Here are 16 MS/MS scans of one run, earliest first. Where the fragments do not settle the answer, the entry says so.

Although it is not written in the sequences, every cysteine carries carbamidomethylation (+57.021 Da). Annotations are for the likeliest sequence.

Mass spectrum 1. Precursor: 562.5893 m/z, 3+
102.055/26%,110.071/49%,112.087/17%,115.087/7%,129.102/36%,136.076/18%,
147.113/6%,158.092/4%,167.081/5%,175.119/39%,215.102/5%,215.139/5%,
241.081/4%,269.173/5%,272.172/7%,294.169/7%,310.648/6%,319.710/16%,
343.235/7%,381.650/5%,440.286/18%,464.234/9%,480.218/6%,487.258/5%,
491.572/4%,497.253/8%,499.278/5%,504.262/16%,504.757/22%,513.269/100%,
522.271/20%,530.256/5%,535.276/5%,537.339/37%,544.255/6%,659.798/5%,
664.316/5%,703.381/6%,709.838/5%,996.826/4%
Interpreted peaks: [(147.11, "y1 +K"), (343.24, "y3 +PV"), (440.29, "y4 +P"), (537.34, "y5 +P"), (269.17, "y5 2+"), (294.17, "b2 +RH"), (381.65, "b6 2+"), (129.10, "y1-H2O"), (464.23, "b4-H3PO4"), (535.28, "b5-H3PO4"), (664.32, "b6-H3PO4"), (102.06, "immonium E"), (110.07, "immonium H"), (112.09, "immonium R-NH3")]
Best match: RHTS[+79.9663]AEEEEPPPVK - tentative, 60% or RHT[+79.9663]SAEEEEPPPVK - tentative, 40%
Positional isomers that this scan does not fully resolve.

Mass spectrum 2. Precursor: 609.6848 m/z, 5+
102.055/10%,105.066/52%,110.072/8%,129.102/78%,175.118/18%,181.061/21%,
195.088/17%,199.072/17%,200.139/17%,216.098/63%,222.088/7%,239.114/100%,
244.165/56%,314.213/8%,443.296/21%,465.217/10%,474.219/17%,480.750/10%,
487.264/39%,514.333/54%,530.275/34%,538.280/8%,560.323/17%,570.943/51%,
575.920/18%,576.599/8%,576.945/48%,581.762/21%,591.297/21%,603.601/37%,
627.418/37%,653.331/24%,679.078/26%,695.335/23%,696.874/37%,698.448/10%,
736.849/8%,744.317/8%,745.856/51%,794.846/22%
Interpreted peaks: [(244.17, "y2 +PK"), (443.30, "y4 +AK"), (514.33, "y5 +A"), (627.42, "y6 +L"), (314.21, "y6 2+"), (698.45, "y7 +A"), (216.10, "b2 +SQ"), (129.10, "y1-H2O"), (199.07, "b2-NH3"), (581.76, "b11-H3PO4 2+"), (102.06, "immonium E"), (110.07, "immonium H")]
Best match: SQPVREHDGSS[+79.9663]PGNTGKENCEALAAKPK - fair, 65% or SQPVREHDGS[+79.9663]SPGNTGKENCEALAAKPK - speculative, 20%
Positional isomers that this scan does not fully resolve.

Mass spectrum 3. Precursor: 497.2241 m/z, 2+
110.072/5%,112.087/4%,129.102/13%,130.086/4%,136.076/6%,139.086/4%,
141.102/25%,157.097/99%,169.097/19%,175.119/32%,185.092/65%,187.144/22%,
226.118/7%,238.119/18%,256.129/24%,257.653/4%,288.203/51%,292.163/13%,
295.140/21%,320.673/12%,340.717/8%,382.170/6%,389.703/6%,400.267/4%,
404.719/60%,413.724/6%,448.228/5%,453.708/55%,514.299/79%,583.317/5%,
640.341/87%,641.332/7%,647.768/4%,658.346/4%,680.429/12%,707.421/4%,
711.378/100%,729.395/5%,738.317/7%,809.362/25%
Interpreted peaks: [(175.12, "y1 +R"), (288.20, "y2 +L"), (514.30, "y4 +PE"), (257.65, "y4 2+"), (738.32, "y6 +GS[+79.9663]"), (809.36, "y7 +A"), (453.71, "y8 2+ +P"), (185.09, "b2 +SP"), (256.13, "b3 +A"), (583.32, "y5-H3PO4"), (292.16, "y5-H3PO4 2+"), (640.34, "y6-H3PO4"), (320.67, "y6-H3PO4 2+"), (711.38, "y7-H3PO4"), (404.72, "y8-H3PO4 2+"), (238.12, "b3-H2O"), (295.14, "b4-H2O"), (382.17, "b5-H3PO4"), (157.10, "a2"), (141.10, "int. PA-CO"), (169.10, "int. PA"), (226.12, "int. PAG"), (112.09, "immonium R-NH3")]
Best match: SPAGS[+79.9663]PELR - firm, 99%
Theoretical neutral mass: 992.4328 Da; Intensity explained: 88%

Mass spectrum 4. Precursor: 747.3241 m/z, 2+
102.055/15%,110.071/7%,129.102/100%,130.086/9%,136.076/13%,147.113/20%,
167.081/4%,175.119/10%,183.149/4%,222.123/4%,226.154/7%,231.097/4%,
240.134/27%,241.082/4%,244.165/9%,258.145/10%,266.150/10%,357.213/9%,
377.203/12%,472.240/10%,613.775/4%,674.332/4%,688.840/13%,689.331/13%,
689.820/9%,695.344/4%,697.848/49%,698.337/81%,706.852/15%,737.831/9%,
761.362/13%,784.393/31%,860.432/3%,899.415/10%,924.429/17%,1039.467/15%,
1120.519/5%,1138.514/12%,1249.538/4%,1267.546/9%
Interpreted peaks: [(147.11, "y1 +K"), (377.20, "y3 +TE"), (258.15, "b2 +KE"), (357.21, "b3 +V"), (472.24, "b4 +D"), (129.10, "y1-H2O"), (130.09, "y1-NH3"), (674.33, "y6-H3PO4"), (761.36, "y7-H3PO4"), (924.43, "y8-H3PO4"), (1039.47, "y9-H3PO4"), (240.13, "b2-H2O"), (1120.52, "b10-H3PO4"), (698.34, "p-H3PO4 2+"), (231.10, "int. TE"), (102.06, "immonium E"), (136.08, "immonium Y")]
Best match: KEVDYSDS[+79.9663]LTEK - fair, 70% or KEVDYS[+79.9663]DSLTEK - speculative, 30%
Positional isomers that this scan does not fully resolve.

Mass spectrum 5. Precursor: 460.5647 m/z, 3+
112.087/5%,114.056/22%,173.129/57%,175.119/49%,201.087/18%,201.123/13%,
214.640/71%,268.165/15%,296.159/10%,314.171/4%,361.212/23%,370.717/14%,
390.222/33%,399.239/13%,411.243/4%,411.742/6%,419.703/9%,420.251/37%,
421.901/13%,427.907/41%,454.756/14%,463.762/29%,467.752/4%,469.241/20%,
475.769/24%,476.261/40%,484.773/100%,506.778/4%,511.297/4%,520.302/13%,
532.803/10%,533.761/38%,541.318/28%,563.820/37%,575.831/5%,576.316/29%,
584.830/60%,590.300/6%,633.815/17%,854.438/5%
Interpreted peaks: [(175.12, "y1 +R"), (214.64, "y3 2+ +PR"), (419.70, "y6 2+ +SRS[+79.9663]"), (469.24, "y7 2+ +V"), (533.76, "y8 2+ +E"), (590.30, "y9 2+ +L"), (633.82, "y10 2+ +S"), (114.06, "b1 +[+42.0106]-A"), (201.09, "b2 +S"), (314.17, "b3 +L"), (411.24, "y3-NH3"), (370.72, "y6-H3PO4 2+"), (420.25, "y7-H3PO4 2+"), (484.77, "y8-H3PO4 2+"), (541.32, "y9-H3PO4 2+"), (584.83, "y10-H3PO4 2+"), (296.16, "b3-H2O"), (854.44, "b8-H3PO4"), (427.91, "p-H3PO4 3+"), (173.13, "int. SL-CO"), (201.12, "int. SL"), (112.09, "immonium R-NH3")]
Best match: [+42.0106]-ASLEVSRS[+79.9663]PRR - good, 95% or [+42.0106]-ASLEVS[+79.9663]RSPRR - speculative, 5%
Positional isomers that this scan does not fully resolve.
Theoretical neutral mass: 1378.6718 Da; Intensity explained: 67%

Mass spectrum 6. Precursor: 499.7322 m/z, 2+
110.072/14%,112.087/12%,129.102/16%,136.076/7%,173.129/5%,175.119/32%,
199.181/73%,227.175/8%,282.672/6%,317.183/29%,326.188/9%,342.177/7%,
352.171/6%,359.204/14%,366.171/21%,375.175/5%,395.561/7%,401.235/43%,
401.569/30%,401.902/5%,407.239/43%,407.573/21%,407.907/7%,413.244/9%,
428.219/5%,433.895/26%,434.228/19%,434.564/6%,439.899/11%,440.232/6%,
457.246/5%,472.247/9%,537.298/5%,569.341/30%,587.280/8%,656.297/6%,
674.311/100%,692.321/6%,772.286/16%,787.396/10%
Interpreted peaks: [(175.12, "y1 +R"), (772.29, "y6"), (227.18, "b2 +LI"), (472.25, "y4-H3PO4"), (587.28, "y5-H3PO4"), (674.31, "y6-H3PO4"), (787.40, "y7-H3PO4"), (199.18, "a2"), (112.09, "immonium R-NH3")]
Best match: LISDS[+79.9663]VER - good, 95%
Theoretical neutral mass: 997.4481 Da; Intensity explained: 39%

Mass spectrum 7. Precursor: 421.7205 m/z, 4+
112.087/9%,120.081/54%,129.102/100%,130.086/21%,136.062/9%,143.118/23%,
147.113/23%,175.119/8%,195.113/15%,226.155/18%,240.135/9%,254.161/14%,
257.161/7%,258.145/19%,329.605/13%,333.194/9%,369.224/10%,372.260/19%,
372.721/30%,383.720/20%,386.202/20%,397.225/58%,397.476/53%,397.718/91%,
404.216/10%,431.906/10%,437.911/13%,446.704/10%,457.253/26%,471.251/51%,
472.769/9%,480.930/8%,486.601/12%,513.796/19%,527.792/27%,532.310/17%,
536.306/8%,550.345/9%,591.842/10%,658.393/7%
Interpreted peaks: [(147.11, "y1 +K"), (404.22, "y3 +EQ"), (532.31, "y4 +K"), (254.16, "b2 +RP"), (446.70, "b7 2+"), (129.10, "y1-H2O"), (130.09, "y1-NH3"), (257.16, "y2-H2O"), (258.15, "y2-NH3"), (386.20, "y3-H2O"), (333.19, "b6-H3PO4 2+"), (397.72, "b7-H3PO4 2+"), (471.25, "b8-H3PO4 2+"), (527.79, "b9-H3PO4 2+"), (591.84, "b10-H3PO4 2+"), (397.23, "p-H3PO4 4+"), (112.09, "immonium R-NH3"), (120.08, "immonium F"), (397.48, "p-H3PO4 4+ isotope")]
Best match: RPS[+79.9663]RVSEFLKEQK - tentative, 55% or RPSRVS[+79.9663]EFLKEQK - tentative, 45%
Positional isomers that this scan does not fully resolve.

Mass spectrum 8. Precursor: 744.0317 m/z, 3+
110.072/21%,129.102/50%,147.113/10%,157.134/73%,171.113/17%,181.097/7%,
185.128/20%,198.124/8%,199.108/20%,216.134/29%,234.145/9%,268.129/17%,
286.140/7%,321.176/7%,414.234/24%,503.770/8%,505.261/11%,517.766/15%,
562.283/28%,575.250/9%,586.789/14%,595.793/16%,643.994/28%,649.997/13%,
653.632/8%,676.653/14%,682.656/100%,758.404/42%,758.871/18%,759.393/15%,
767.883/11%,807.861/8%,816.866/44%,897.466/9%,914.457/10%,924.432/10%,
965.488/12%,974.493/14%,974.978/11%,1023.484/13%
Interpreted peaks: [(147.11, "y1 +K"), (234.15, "y2 +S"), (321.18, "y3 +S"), (505.26, "y5 +PS"), (562.28, "y6 +G"), (758.40, "y8 +PV"), (575.25, "y11 2+ +HSS[+79.9663]"), (816.87, "y16 2+"), (924.43, "y18 2+ +SK"), (1023.48, "y20 2+ +PT"), (682.66, "y20 3+"), (185.13, "b2 +AL"), (129.10, "y1-H2O"), (216.13, "y2-H2O"), (914.46, "y10-H3PO4"), (767.88, "y16-H3PO4 2+"), (807.86, "y16-H2O 2+"), (974.49, "y20-H3PO4 2+"), (157.13, "a2"), (171.11, "int. PT-CO"), (181.10, "int. PT-H2O"), (199.11, "int. PT"), (268.13, "int. PTS-H2O"), (286.14, "int. PTS"), (414.23, "int. PTSK"), (110.07, "immonium H")]
Best match: ALPTSKPEGSLHSS[+79.9663]PVGPSSSK - fair, 75% or ALPTSKPEGSLHS[+79.9663]SPVGPSSSK - speculative, 25%
Positional isomers that this scan does not fully resolve.

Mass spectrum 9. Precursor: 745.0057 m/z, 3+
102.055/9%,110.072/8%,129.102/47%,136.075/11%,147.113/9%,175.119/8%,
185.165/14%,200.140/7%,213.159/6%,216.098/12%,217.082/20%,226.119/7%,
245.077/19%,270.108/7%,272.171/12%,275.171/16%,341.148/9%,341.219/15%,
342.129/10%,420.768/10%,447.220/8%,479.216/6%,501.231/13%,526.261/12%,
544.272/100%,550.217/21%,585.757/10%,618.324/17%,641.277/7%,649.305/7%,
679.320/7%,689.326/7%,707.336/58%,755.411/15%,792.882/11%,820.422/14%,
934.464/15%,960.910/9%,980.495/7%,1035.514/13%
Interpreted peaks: [(147.11, "y1 +K"), (275.17, "y3 +AG"), (447.22, "y5 +GD"), (544.27, "y6 +P"), (707.34, "y7 +Y"), (820.42, "y8 +I"), (934.46, "y9 +N"), (1035.51, "y10 +T"), (245.08, "b2 +DE"), (550.22, "b10 2+"), (129.10, "y1-H2O"), (526.26, "y6-H2O"), (689.33, "y7-H2O"), (501.23, "b10-H3PO4 2+"), (641.28, "b12-H2O 2+"), (217.08, "a2"), (216.10, "int. TN"), (270.11, "int. PGD"), (341.15, "int. PGDA"), (102.06, "immonium E"), (136.08, "immonium Y")]
Best match: DEGKKTS[+79.9663]ASDVTNIYPGDAGK - tentative, 40% or DEGKKTSAS[+79.9663]DVTNIYPGDAGK - speculative, 35% or DEGKKT[+79.9663]SASDVTNIYPGDAGK - speculative, 20%
Positional isomers that this scan does not fully resolve.

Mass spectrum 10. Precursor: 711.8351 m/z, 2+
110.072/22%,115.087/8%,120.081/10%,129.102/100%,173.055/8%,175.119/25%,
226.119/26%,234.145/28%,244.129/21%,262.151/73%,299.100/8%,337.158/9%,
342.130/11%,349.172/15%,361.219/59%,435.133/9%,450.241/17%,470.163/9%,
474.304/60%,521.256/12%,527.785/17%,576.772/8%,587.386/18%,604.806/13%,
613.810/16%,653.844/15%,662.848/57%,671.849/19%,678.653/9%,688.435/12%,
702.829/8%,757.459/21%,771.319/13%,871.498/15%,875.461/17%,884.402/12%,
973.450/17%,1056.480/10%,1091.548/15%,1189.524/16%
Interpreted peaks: [(234.15, "y2 +KS"), (349.17, "y3 +D"), (521.26, "y5 +AT"), (973.45, "b9"), (1189.52, "b11 +TD"), (337.16, "b3-H3PO4"), (450.24, "b4-H3PO4"), (771.32, "b7-H2O"), (884.40, "b8-H2O"), (1056.48, "b10-H2O"), (1091.55, "b11-H3PO4"), (662.85, "p-H3PO4 2+"), (702.83, "p-H2O 2+")]
Best match: [-17.0265]-QRS[+79.9663]LGPSLATDKS - good, 95%
Theoretical neutral mass: 1421.6552 Da; Intensity explained: 27%

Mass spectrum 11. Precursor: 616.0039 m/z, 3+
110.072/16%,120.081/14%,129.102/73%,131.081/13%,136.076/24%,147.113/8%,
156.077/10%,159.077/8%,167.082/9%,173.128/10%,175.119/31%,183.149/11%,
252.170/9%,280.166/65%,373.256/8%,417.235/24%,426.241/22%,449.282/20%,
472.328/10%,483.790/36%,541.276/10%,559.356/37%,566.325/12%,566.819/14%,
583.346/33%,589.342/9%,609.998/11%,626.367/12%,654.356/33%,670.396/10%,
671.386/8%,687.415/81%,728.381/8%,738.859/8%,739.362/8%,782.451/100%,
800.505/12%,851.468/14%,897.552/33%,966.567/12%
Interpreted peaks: [(175.12, "y1 +R"), (373.26, "y3 +VV"), (472.33, "y4 +V"), (559.36, "y5 +S"), (687.42, "y6 +Q"), (800.51, "y7 +L"), (897.55, "y8 +P"), (449.28, "y8 2+"), (541.28, "b5"), (654.36, "b6 +L"), (782.45, "b7 +K"), (670.40, "y6-NH3"), (966.57, "y9-H3PO4"), (483.79, "y9-H3PO4 2+"), (851.47, "b8-H3PO4"), (426.24, "b8-H3PO4 2+"), (728.38, "b13-H2O 2+"), (626.37, "a6"), (583.35, "p-H3PO4 3+"), (610.00, "p-H2O 3+")]
Best match: ERSPALKS[+79.9663]PLQSVVVR - firm, 99%
Theoretical neutral mass: 1844.9873 Da; Intensity explained: 60%

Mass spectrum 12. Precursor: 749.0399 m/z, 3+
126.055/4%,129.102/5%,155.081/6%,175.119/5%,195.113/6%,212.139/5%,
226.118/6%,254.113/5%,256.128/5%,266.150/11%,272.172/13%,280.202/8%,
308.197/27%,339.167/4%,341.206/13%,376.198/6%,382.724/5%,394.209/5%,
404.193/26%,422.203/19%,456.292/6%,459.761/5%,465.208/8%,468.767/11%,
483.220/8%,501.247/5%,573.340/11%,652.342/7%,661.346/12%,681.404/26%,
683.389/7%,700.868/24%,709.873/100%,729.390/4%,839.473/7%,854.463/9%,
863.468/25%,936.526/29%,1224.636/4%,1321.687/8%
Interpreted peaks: [(175.12, "y1 +R"), (272.17, "y2 +P"), (456.29, "y4 +AL"), (681.40, "y6 +PQ"), (341.21, "y6 2+"), (839.47, "y8 +GT"), (936.53, "y9 +P"), (468.77, "y9 2+"), (1224.64, "y13"), (1321.69, "y14 +P"), (661.35, "y14 2+"), (709.87, "y15 2+ +P"), (863.47, "y18 2+ +PPL"), (382.72, "y7-H2O 2+"), (459.76, "y9-H2O 2+"), (652.34, "y14-H2O 2+"), (700.87, "y15-H2O 2+"), (854.46, "y18-H2O 2+"), (254.11, "b3-H3PO4"), (422.20, "b5-H3PO4"), (729.39, "b8-H3PO4"), (155.08, "int. PG"), (195.11, "int. PP"), (226.12, "int. PQ"), (256.13, "int. PGT"), (266.15, "int. PPA"), (308.20, "int. PPL"), (339.17, "int. PPGS"), (483.22, "int. PPGSGS"), (573.34, "int. PPAPPL")]
Best match: SS[+79.9663]PPAPPLPPGSGSPGTPQALPR - fair, 80% or S[+79.9663]SPPAPPLPPGSGSPGTPQALPR - speculative, 20%
Positional isomers that this scan does not fully resolve.

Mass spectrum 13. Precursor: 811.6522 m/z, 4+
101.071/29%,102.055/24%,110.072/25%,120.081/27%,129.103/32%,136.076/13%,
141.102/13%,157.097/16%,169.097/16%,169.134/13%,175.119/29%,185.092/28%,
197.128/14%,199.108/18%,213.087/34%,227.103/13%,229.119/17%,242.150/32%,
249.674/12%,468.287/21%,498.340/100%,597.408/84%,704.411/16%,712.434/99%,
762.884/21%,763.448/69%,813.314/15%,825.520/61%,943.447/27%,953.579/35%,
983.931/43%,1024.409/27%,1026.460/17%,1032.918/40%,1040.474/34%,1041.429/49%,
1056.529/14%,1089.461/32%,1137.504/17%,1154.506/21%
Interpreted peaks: [(175.12, "y1 +R"), (498.34, "y4 +PLL"), (249.67, "y4 2+"), (597.41, "y5 +V"), (712.43, "y6 +D"), (825.52, "y7 +L"), (953.58, "y8 +Q"), (813.31, "b7"), (1041.43, "b9 +LD"), (1154.51, "b10 +L"), (1032.92, "b19 2+"), (1089.46, "b20 2+ +L"), (468.29, "y8-H2O 2+"), (120.08, "b2-NH3 2+"), (943.45, "b9-H3PO4"), (1056.53, "b10-H3PO4"), (983.93, "b19-H3PO4 2+"), (1040.47, "b20-H3PO4 2+"), (157.10, "int. PS-CO"), (169.13, "int. VP-CO"), (185.09, "int. PS"), (197.13, "int. VP"), (229.12, "int. LD"), (242.15, "int. LQ"), (101.07, "immonium Q"), (102.06, "immonium E"), (110.07, "immonium H")]
Best match: RVS[+79.9663]SSSELDLPSGDHCEAGLLQLDVPLLR - speculative, 25% or RVSS[+79.9663]SSELDLPSGDHCEAGLLQLDVPLLR - speculative, 25% or RVSSS[+79.9663]SELDLPSGDHCEAGLLQLDVPLLR - speculative, 25% or RVSSSS[+79.9663]ELDLPSGDHCEAGLLQLDVPLLR - speculative, 15%
Positional isomers that this scan does not fully resolve.

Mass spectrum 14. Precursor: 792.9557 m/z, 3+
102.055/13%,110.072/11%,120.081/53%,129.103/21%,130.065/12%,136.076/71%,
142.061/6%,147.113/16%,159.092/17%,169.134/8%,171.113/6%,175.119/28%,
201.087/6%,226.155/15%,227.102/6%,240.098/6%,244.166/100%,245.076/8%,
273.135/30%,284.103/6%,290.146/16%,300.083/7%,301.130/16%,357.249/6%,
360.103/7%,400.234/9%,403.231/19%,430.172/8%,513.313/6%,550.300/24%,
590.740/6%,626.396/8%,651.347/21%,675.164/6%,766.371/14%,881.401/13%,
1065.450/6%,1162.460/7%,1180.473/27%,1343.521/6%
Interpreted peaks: [(175.12, "y1 +R"), (290.15, "y2 +D"), (403.23, "y3 +L"), (550.30, "y4 +F"), (651.35, "y5 +T"), (766.37, "y6 +D"), (881.40, "y7 +D"), (301.13, "b2 +NW"), (430.17, "b3 +E"), (1065.45, "y9-H3PO4"), (1180.47, "y10-H3PO4"), (590.74, "y10-H3PO4 2+"), (284.10, "b2-NH3"), (273.14, "a2"), (245.08, "int. ED"), (360.10, "int. DED"), (102.06, "immonium E"), (120.08, "immonium F"), (136.08, "immonium Y"), (159.09, "immonium W")]
Best match: NWEDEDFYDS[+79.9663]DDDTFLDR - firm, 99%
Theoretical neutral mass: 2375.8380 Da; Intensity explained: 60%

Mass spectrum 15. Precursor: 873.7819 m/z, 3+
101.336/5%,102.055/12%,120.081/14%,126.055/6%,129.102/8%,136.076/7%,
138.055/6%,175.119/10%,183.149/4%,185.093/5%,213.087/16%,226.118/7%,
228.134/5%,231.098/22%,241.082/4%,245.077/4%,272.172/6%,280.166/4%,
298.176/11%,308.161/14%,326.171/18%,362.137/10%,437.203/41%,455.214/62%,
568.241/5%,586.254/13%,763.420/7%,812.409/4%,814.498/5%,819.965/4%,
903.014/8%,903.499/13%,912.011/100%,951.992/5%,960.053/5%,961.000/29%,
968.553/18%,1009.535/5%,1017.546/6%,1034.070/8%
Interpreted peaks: [(175.12, "y1 +R"), (812.41, "y14 2+"), (961.00, "y17 2+ +PSI"), (1017.55, "y18 2+ +L"), (326.17, "b3 +[-17.0265]-QLT"), (455.21, "b4 +E"), (586.25, "b5 +M"), (814.50, "y7-H3PO4"), (763.42, "y14-H3PO4 2+"), (819.97, "y15-H3PO4 2+"), (912.01, "y17-H3PO4 2+"), (951.99, "y17-H2O 2+"), (968.55, "y18-H3PO4 2+"), (1034.07, "y19-H3PO4 2+"), (308.16, "b3-H2O"), (437.20, "b4-H2O"), (568.24, "b5-H2O"), (298.18, "a3"), (185.09, "int. PS"), (213.09, "int. TE-H2O"), (228.13, "int. LN"), (231.10, "int. TE"), (362.14, "int. TEM"), (102.06, "immonium E")]
Best match: [-17.0265]-QLTEMLPSILNQLGADSLTS[+79.9663]LRR - tentative, 40% or [-17.0265]-QLTEMLPSILNQLGADS[+79.9663]LTSLRR - speculative, 30% or [-17.0265]-QLTEMLPSILNQLGADSLT[+79.9663]SLRR - speculative, 20%
Positional isomers that this scan does not fully resolve.

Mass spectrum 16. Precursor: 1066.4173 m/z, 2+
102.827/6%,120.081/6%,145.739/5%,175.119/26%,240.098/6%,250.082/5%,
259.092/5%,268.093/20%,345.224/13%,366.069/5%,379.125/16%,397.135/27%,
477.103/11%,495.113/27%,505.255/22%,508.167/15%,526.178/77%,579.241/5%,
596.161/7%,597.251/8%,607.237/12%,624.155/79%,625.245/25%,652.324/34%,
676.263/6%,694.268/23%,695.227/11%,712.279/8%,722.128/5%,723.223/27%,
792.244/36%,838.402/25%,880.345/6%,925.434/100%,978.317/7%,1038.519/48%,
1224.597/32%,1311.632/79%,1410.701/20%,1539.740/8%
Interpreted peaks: [(175.12, "y1 +R"), (345.22, "y3 +GL"), (505.26, "y4 +C"), (652.32, "y5 +F"), (838.40, "y6 +W"), (925.43, "y7 +S"), (1038.52, "y8 +I"), (1224.60, "y9 +W"), (1311.63, "y10 +S"), (1410.70, "y11 +V"), (1539.74, "y12 +E"), (722.13, "b5"), (366.07, "b3-H3PO4"), (495.11, "b4-H3PO4"), (624.16, "b5-H3PO4"), (723.22, "b6-H3PO4"), (259.09, "int. EE"), (120.08, "immonium F")]
Best match: [+42.0106]-S[+79.9663]SS[+79.9663]EEVSWISWFCGLR - speculative, 35% or [+42.0106]-S[+79.9663]S[+79.9663]SEEVSWISWFCGLR - speculative, 35% or [+42.0106]-SS[+79.9663]S[+79.9663]EEVSWISWFCGLR - speculative, 25%
Positional isomers that this scan does not fully resolve.

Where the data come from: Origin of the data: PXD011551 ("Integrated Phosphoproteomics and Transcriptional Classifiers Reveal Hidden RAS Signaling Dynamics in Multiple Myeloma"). Sample organism: Homo sapiens. Conditions of this sample: health: multiple myeloma; strain: MM.1S; extract: phosphopeptide enrichment (Fe3+-IMAC). Proteins were digested with trypsin. The instrument in this experiment was Q Exactive Plus; ions were fragmented by HCD.